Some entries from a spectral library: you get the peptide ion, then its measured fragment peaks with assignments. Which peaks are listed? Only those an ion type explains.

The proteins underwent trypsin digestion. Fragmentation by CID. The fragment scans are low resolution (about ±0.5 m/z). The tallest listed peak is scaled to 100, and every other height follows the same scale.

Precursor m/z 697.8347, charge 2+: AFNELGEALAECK
219.10	7	b2
433.05	7	y4-NH3
450.08	8	y4
546.17	100	y5-NH3
588.80	6	y11²⁺
634.20	5	y6
820.25	19	y8
821.25	9	y8 M+1
933.36	7	y9
1145.36	5	b11
Confidence: 99%